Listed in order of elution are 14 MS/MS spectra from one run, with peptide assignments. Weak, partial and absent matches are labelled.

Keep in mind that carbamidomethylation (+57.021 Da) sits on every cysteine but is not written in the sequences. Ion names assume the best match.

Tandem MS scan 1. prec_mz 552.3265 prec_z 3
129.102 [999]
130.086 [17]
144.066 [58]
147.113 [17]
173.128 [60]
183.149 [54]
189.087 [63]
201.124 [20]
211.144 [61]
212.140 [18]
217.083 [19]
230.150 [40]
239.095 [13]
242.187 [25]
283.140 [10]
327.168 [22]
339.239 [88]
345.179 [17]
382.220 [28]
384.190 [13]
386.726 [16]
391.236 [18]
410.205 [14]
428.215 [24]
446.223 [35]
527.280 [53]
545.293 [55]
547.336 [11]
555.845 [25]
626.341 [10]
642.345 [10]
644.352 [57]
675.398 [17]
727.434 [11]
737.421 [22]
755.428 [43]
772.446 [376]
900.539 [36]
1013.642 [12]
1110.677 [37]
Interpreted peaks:
129.102 y1-H2O
130.086 y1-NH3
147.113 y1
189.087 a2
217.083 b2
327.168 b3-H2O
339.239 PLK internal
345.179 b3
382.220 PQR internal
386.726 y6^2+
391.236 y3
428.215 b4-H2O
446.223 b4
527.280 b5-H2O
545.293 b5
547.336 y4
555.845 y9^2+
626.341 PQRPF internal
642.345 b6
675.398 y5
727.434 a7
737.421 b7-H2O
755.428 b7
772.446 y6
900.539 y7
1013.642 y8
1110.677 y9
Top hit: DTKTVPLKPQRPFK, 99%
Calculated mass: 1653.9566 Da | Share of listed intensity explained: 83% | Protein: pyruvate dehydrogenase (acetyl-transferring) (LtaPh_1813400, A0A640KF87) | Neutral mass: 1653.958 Da | Specificity: one end was not made by the enzyme

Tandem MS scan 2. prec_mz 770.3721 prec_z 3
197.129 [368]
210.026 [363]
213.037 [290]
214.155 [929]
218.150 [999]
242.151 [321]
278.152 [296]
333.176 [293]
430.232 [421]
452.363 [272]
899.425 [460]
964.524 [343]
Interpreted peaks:
214.155 a2
218.150 y2
242.151 b2
333.176 y3
430.232 y4
899.425 y9
Top hit: QLYFDHTPSHLATSGHSPN[Deamidated]AK, 90%
Calculated mass: 2308.0873 Da | Share of listed intensity explained: 64% | Protein: Uncharacterized protein (LtaPh_3007200, A0A640KLP6) | Neutral mass: 2308.094 Da

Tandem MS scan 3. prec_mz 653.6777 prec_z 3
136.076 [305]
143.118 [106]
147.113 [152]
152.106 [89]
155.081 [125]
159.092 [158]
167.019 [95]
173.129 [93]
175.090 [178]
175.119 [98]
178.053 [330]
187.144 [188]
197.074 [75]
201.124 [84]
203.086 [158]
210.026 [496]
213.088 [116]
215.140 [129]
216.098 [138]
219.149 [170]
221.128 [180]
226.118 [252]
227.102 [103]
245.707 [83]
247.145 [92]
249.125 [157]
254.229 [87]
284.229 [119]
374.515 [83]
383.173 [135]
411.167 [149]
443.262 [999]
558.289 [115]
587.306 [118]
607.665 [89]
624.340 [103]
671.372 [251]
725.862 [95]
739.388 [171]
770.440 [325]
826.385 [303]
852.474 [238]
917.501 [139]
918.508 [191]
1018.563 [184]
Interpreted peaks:
147.113 y1
201.124 y2-NH3
443.262 y4
558.289 y5
671.372 y6
770.440 y7
826.385 b7
917.501 y8
918.508 y8 isotope
1018.563 y9
Top hit: QQRPDSNITFVIDPQAK via the M+2 peak, 99%
Calculated mass: 1956.0065 Da | Share of listed intensity explained: 34% | Protein: RESC1/2 CYTH-like domain-containing protein (LtaPh_3329700, A0A640KR83) | Neutral mass: 1958.011 Da (M+2 peak)

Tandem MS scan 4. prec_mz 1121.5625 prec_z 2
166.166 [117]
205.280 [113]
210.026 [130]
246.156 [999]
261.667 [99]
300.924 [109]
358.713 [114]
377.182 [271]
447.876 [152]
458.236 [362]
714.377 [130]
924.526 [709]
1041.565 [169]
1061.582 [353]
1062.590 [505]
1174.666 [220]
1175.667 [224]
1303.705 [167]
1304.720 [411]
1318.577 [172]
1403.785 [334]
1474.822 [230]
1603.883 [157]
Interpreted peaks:
246.156 y2
377.182 b3
458.236 y4
924.526 y8
1061.582 y9
1062.590 y9 isotope
1174.666 y10
1175.667 y10 isotope
1303.705 y11
Top hit: FTQMMEAVEIHPLQKPDAR via the M+1 peak, 90%
Calculated mass: 2240.1082 Da | Share of listed intensity explained: 61% | Protein: Uncharacterized protein (LtaPh_3224700, A0A640KQ02) | Neutral mass: 2241.110 Da (M+1 peak)

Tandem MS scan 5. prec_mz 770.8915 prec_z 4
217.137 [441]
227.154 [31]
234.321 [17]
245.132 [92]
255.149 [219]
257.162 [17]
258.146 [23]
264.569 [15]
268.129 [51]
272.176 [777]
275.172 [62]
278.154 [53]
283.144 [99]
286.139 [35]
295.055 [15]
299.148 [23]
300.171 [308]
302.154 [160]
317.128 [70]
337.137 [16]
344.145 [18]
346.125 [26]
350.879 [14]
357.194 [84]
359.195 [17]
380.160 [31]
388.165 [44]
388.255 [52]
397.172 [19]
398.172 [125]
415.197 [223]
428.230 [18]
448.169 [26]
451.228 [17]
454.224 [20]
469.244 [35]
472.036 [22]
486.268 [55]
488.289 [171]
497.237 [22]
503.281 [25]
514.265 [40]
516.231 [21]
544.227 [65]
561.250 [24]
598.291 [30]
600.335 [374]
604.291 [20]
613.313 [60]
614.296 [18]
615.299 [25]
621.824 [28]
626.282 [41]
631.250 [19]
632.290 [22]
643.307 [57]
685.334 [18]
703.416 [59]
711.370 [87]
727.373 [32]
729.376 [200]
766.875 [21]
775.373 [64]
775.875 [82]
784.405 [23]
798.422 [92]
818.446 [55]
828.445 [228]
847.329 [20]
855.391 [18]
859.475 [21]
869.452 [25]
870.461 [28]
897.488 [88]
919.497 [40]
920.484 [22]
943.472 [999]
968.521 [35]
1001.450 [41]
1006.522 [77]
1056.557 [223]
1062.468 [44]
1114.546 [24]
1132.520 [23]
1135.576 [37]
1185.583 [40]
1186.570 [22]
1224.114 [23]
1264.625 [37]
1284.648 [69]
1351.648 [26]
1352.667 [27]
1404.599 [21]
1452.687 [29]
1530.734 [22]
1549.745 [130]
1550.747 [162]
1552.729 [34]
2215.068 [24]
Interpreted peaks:
217.137 a2
245.132 b2
268.129 PTS-H2O internal
278.154 y2
286.139 PTS internal
302.154 b3
317.128 GMQ internal
346.125 SEE internal
357.194 PMK internal
388.165 GMQA internal
428.230 APMK internal
448.169 MGMQ internal
488.289 y4
544.227 b5-NH3
561.250 b5
604.291 a6
614.296 b11-H2O^2+
632.290 b6
703.416 y6
766.875 y14-NH3^2+
775.373 y14^2+
775.875 y14^2+ isotope
818.446 y7
919.497 y8
1006.522 y9
1135.576 y10
1264.625 y11
1351.648 y12
1452.687 y13
1549.745 y14
1550.747 y14 isotope
Top hit: IMGMQAPMKEQIAVPTSEESTDSKPLMK via the M+3 peak, 85% / IMGMQAPMKEQ[Deamidated]IAVPTSEESTDSKPLMK via the M+2 peak, 5%
The 1 Da shift has two readings: isotope or deamidation.
Calculated mass: 3076.4953 Da | Share of listed intensity explained: 29% | Protein: Uncharacterized protein (LtaPh_3637500, A0A640KV49) | Neutral mass: 3079.537 Da (M+3 peak)

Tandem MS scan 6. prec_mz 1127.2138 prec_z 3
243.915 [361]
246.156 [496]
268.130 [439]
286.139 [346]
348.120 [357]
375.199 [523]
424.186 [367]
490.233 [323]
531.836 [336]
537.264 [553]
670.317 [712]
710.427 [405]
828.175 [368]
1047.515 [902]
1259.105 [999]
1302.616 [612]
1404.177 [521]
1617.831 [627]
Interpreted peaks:
246.156 y2
268.130 SPT-H2O internal
286.139 SPT internal
375.199 y3
1047.515 y9
1259.105 b25^2+
1302.616 y24^2+
1617.831 y15
Top hit: SSPTSLTTSPAFPEN[Deamidated]QDAASIIDGKTRDDEAR via the M+1 peak, 35% / SSPTSLTTSPAFPENQDAASIIDGKTRDDEAR via the M+2 peak, 10% / SSPTSLTTSPAFPENQ[Deamidated]DAASIIDGKTRDDEAR via the M+1 peak, 10%
The 1 Da shift has two readings: isotope or deamidation.
Neutral mass: 3378.620 Da (M+1 peak)

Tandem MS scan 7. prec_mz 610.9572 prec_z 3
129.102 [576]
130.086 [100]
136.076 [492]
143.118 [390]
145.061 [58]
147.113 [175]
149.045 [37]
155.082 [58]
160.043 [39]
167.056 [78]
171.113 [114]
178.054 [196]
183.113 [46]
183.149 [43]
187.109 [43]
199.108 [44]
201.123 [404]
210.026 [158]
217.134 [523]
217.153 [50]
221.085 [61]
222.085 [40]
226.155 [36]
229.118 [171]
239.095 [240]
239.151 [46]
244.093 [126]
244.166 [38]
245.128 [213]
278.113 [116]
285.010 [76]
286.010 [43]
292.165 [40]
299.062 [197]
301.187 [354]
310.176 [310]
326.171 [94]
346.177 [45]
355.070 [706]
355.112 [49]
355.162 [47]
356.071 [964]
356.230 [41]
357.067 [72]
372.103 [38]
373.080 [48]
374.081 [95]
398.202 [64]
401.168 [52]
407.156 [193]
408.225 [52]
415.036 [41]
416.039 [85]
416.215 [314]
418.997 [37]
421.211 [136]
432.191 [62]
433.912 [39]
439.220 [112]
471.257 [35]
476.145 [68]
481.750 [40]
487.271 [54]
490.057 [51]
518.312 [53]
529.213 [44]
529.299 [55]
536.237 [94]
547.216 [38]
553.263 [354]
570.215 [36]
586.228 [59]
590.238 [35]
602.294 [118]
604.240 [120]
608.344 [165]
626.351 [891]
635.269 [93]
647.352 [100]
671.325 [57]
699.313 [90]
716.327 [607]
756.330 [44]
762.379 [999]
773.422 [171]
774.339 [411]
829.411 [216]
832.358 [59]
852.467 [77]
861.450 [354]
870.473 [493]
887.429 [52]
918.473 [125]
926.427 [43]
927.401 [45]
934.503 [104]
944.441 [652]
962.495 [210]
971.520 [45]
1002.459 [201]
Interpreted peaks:
129.102 y1-H2O
130.086 y1-NH3
136.076 imm Y
143.118 a2
147.113 y1
171.113 b2
292.165 y2-H2O
310.176 y2
356.230 b4
401.168 DN[Deamidated]GI internal
407.156 YNE internal
421.211 y3-H2O
432.191 KGMD internal
439.220 y3
487.271 b5
536.237 y4-NH3
553.263 y4
602.294 b6
699.313 b7-H2O
716.327 y5
756.330 b8-H2O
774.339 b8
829.411 y6
887.429 b9
926.427 y7-H2O
944.441 y7
1002.459 b10
Top hit: GLKGMDN[Deamidated]GIDLYNEYK, 98%
Calculated mass: 1829.8506 Da | Share of listed intensity explained: 34% | Protein: Uncharacterized protein (LtaPh_3618400, A0A640KW77) | Neutral mass: 1829.850 Da

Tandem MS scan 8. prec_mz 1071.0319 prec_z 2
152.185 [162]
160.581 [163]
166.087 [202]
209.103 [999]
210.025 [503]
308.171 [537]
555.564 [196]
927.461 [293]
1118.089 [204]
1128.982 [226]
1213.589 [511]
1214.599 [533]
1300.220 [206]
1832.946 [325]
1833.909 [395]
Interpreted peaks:
209.103 b2
308.171 b3
927.461 b10
1213.589 y10
1214.599 y10 isotope
Top hit: AHVSSGAFGLPEGLQEWAQR via the M+1 peak, 60%
Neutral mass: 2140.049 Da (M+1 peak)

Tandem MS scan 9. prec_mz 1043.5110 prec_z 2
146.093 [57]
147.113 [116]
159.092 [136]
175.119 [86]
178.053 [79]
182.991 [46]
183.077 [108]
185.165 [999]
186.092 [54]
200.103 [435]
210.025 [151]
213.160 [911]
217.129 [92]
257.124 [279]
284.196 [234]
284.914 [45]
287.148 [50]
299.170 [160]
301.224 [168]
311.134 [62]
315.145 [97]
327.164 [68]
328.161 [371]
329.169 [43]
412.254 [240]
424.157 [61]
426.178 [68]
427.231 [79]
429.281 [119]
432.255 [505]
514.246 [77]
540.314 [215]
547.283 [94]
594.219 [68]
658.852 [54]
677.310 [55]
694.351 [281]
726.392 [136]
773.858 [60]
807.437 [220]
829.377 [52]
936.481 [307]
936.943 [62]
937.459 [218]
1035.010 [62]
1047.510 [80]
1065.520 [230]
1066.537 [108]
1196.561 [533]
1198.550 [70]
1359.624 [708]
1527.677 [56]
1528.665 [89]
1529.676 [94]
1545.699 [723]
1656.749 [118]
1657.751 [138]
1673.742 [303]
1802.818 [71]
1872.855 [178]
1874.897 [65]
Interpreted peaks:
147.113 y1
159.092 imm W
185.165 a2
200.103 AQ internal
213.160 b2
257.124 QQ internal
284.196 b3
287.148 QW-CO internal
299.170 VAQ internal
315.145 QW internal
328.161 AQQ internal
412.254 b4
427.231 VAQQ internal
432.255 y3
540.314 b5
547.283 y4
694.351 y5
726.392 b6
807.437 y6
936.481 y7
1047.510 y8-H2O
1065.520 y8
1196.561 y9
1359.624 y10
1528.665 y11-NH3
1529.676 y11-NH3 isotope
1545.699 y11
1656.749 y12-NH3
1657.751 y12-NH3 isotope
1872.855 y14
Top hit: IVAQQWYMEELFDREK via the M+1 peak, 99%
Calculated mass: 2084.0037 Da | Share of listed intensity explained: 76% | Protein: Uncharacterized protein (LtaPh_0700700, A0A640K9E5) | Neutral mass: 2085.007 Da (M+1 peak)

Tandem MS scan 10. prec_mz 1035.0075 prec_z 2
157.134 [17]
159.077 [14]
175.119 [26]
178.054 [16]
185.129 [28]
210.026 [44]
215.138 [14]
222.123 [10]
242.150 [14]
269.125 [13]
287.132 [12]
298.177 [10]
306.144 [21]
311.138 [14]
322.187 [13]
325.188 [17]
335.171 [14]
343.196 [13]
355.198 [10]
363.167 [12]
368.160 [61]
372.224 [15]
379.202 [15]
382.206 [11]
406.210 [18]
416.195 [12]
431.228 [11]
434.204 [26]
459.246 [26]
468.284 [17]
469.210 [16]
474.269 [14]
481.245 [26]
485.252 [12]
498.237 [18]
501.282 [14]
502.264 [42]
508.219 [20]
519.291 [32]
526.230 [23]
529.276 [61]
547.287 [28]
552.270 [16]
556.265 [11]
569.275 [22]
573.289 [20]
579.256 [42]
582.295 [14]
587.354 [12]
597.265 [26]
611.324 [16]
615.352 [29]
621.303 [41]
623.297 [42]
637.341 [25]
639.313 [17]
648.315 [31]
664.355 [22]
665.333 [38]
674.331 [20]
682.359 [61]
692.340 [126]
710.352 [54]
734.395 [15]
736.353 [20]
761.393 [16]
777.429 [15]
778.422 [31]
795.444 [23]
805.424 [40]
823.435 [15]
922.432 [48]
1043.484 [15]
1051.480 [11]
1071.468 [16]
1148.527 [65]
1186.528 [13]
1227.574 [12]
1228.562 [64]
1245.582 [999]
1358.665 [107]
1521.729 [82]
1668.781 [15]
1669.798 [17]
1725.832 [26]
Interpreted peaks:
157.134 a2
159.077 GT internal
175.119 y1
185.129 b2
242.150 b3
306.144 TGF internal
311.138 FY internal
322.187 y2
325.188 b4-H2O
343.196 b4
363.167 GTGF internal
368.160 GFY internal
382.206 b5-H2O
459.246 y3
469.210 TGFY internal
481.245 GFYI internal
519.291 a6
529.276 b6-H2O
547.287 b6
556.265 y4-NH3
573.289 y4
623.297 y9^2+
682.359 a7
692.340 b7-H2O
710.352 b7
736.353 y5
795.444 a8
805.424 b8-H2O
823.435 b8
922.432 y6
1051.480 y7
1148.527 y8
1227.574 y9-H2O
1228.562 y9-NH3
1245.582 y9
1358.665 y10
1521.729 y11
1725.832 y13
Top hit: LAGTGFYIPPEWYNHFR via the M+1 peak, 99%
Calculated mass: 2067.0003 Da | Share of listed intensity explained: 71% | Protein: Uncharacterized protein (LtaPh_1500700, A0A640KBX9) | Neutral mass: 2068.000 Da (M+1 peak)

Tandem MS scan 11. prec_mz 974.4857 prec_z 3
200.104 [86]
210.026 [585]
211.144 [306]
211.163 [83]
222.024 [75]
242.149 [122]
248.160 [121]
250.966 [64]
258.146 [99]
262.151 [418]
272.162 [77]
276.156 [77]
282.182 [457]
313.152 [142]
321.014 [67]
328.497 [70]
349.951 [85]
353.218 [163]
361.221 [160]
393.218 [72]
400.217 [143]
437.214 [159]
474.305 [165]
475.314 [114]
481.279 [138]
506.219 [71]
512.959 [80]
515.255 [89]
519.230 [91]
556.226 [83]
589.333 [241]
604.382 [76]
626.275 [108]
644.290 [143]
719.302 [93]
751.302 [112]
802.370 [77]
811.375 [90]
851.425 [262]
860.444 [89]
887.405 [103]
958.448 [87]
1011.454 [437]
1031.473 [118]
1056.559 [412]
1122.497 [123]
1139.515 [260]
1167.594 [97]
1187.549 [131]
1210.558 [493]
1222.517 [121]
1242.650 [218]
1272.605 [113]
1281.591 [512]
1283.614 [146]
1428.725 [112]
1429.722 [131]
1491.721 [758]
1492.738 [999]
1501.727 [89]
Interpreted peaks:
262.151 y2
272.162 TGL internal
282.182 PLA internal
313.152 PSQ internal
353.218 PLAA internal
361.221 y3
400.217 TGLQ internal
474.305 y4
481.279 PLAAQ internal
589.333 y5
644.290 PSQTTE internal
851.425 y7
887.405 b9
958.448 b10
1011.454 y8
1122.497 y9-NH3
1139.515 y9
1187.549 b13
1210.558 y10
1281.591 y11
1283.614 b14-NH3
1428.725 b15
1429.722 b15 isotope
1491.721 y13
Top hit: GVPSQTTESAATGLQPLAAQCFDDLVSR via the M+2 peak, 90%
Calculated mass: 2918.4080 Da | Share of listed intensity explained: 52% | Protein: SET domain-containing protein (LtaPh_0914400, A0A640K9U0) | Neutral mass: 2920.435 Da (M+2 peak)

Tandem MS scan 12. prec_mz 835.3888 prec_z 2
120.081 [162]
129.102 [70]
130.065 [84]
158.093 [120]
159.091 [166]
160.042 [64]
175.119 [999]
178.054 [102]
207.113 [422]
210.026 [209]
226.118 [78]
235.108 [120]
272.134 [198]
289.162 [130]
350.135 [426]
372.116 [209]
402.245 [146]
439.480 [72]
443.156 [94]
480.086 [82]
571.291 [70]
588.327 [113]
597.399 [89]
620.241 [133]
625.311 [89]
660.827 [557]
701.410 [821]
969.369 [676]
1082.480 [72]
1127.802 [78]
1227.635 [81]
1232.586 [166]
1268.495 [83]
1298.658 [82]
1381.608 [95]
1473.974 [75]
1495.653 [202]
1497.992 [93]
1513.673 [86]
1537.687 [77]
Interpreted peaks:
120.081 imm F
158.093 y1-NH3
159.091 imm W
175.119 y1
207.113 a2
226.118 PQ internal
235.108 b2
272.134 y2-NH3
289.162 y2
372.116 b3
402.245 y3
443.156 b4
571.291 y4-NH3
588.327 y4
701.410 y5
969.369 b8
1227.635 y9
1298.658 y10
1381.608 b11
1495.653 b12
Top hit: SFDAPQWDLWLNR and a sodium ion in place of a proton (+21.982 Da), position not fixed by the fragments, 90%
Protein: Chromosome passenger complex (CPC) protein INCENP N terminal (LtaPh_3539500, A0A640KUY9) | Neutral mass: 1668.763 Da

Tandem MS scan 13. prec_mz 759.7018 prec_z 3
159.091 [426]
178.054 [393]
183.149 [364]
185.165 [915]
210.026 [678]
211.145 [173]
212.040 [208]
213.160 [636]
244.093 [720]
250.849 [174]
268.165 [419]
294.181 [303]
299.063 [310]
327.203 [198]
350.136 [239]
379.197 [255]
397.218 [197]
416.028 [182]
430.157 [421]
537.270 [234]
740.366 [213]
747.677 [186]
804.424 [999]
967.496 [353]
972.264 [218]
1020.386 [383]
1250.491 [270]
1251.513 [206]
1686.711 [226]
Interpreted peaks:
159.091 imm W
244.093 b2
268.165 IGP internal
430.157 b4
537.270 y4
804.424 y7
967.496 y8
Top hit: DQADPVIGPEWTYPGIFENK via the M+1 peak, 90%
Calculated mass: 2275.0797 Da | Share of listed intensity explained: 34% | Protein: Uncharacterized protein (LtaPh_0700700, A0A640K9E5) | Neutral mass: 2276.084 Da (M+1 peak)

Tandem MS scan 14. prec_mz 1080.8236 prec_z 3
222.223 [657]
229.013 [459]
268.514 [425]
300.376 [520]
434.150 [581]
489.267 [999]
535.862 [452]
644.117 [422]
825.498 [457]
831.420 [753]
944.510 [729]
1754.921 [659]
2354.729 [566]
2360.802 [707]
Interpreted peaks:
434.150 b3
489.267 y5
831.420 y8
944.510 y9
Top hit: LCCIYGMGMQGTFDEAFSNIIVQDPSTGK via the M+1 peak, 60%
Neutral mass: 3239.449 Da (M+1 peak)

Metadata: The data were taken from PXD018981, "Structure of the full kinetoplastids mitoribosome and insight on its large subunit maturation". The study covers Leishmania tarentolae and Trypanosoma cruzi cruzi. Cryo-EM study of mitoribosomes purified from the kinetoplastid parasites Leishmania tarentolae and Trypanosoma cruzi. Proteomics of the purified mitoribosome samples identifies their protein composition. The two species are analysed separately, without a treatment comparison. Enzyme: trypsin. Measured on Q Exactive.